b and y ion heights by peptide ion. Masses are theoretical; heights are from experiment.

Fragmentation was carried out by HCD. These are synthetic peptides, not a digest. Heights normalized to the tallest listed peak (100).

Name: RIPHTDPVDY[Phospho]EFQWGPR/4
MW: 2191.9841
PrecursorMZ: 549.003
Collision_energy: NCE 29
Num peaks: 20
175.12 7 y1+
258.14 4 y4++
270.19 6 b2+
272.17 13 y2+
329.19 62 y3+
360.69 19 b6++
409.22 4 b7++
458.75 17 b8++
504.30 4 b4+
515.27 100 y4+
516.27 81 b9++
637.78 53 b10++
643.33 30 y5+
702.30 92 b11++
720.38 31 b6+
775.84 5 b12++
790.40 5 y6+
839.87 4 b13++
916.50 6 b8+
1031.53 4 b9+

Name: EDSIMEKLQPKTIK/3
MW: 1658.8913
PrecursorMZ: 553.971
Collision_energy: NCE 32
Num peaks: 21
147.11 25 y1+
245.08 13 b2+
260.20 11 y2+
293.70 7 y5++
332.11 7 b3+
361.24 12 y3+
478.32 23 y8++
489.34 3 y4+
542.84 24 y9++
586.39 60 y5+
608.36 100 y10++
664.90 17 y11++
700.86 2 b12++
708.42 30 y12++
714.45 8 y6+
757.40 3 b13++
765.93 10 y13++
827.53 21 y7+
955.63 10 y8+
1084.67 6 y9+
1215.71 3 y10+

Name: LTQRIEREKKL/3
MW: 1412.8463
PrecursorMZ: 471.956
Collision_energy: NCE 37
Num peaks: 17
132.10 10 y1+
215.14 2 b2+
260.20 5 y2+
388.29 1 y3+
449.27 4 b7++
458.28 1 y7++
499.30 2 b4+
513.79 4 b8++
536.34 1 y8++
577.84 24 b9++
600.36 12 y9++
641.88 37 b10++
650.89 100 y10++
741.43 3 b6+
802.48 2 y6+
915.56 2 y7+
1026.57 1 b8+

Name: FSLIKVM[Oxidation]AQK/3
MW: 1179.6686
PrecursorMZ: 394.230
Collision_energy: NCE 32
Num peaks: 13
147.11 43 y1+
235.11 30 b2+
275.17 13 y2+
346.21 25 y3+
360.71 58 y6++
417.25 42 y7++
473.79 14 y8++
493.24 28 y4+
517.31 29 y9++
592.31 93 y5+
720.41 100 y6+
833.49 33 y7+
835.47 4 b7+

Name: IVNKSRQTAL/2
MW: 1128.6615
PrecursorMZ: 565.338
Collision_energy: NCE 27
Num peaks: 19
132.10 3 y1+
203.14 4 y2+
213.16 37 b2+
327.20 12 b3+
402.24 6 y7++
413.75 4 b7++
459.26 100 y8++
464.27 16 b8++
499.79 53 b9++
508.80 64 y9++
542.33 4 b5+
588.35 7 y5+
675.38 48 y6+
698.43 4 b6+
803.47 25 y7+
826.49 4 b7+
917.52 83 y8+
927.54 2 b8+
1016.58 8 y9+

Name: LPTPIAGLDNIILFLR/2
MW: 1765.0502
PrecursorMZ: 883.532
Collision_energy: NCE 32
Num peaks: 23
175.12 13 y1+
211.14 57 b2+
288.20 7 y2+
312.19 31 b3+
409.24 9 b4+
435.27 8 y3+
522.33 4 b5+
548.36 13 y4+
650.39 5 b7+
661.44 15 y5+
727.94 66 y13++
774.52 5 y6+
778.46 10 y14++
826.99 5 y15++
888.57 29 y7+
992.54 4 b10+
1003.59 26 y8+
1116.68 16 y9+
1173.70 68 y10+
1244.74 100 y11+
1357.82 20 y12+
1454.87 77 y13+
1555.92 26 y14+

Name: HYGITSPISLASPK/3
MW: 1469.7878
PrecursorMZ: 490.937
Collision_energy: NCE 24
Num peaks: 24
147.11 6 y1+
244.17 12 y2+
286.64 1 b5++
301.13 4 b2+
301.68 2 y6++
330.16 1 b6++
331.20 7 y3+
358.15 1 b3+
378.69 10 b7++
402.23 14 y4+
406.75 76 y8++
435.23 3 b8++
450.26 6 y9++
471.24 10 b4+
478.75 3 b9++
515.32 12 y5+
572.28 9 b5+
602.35 100 y6+
659.31 50 b6+
715.43 18 y7+
812.49 24 y8+
869.45 4 b8+
899.52 4 y9+
956.48 2 b9+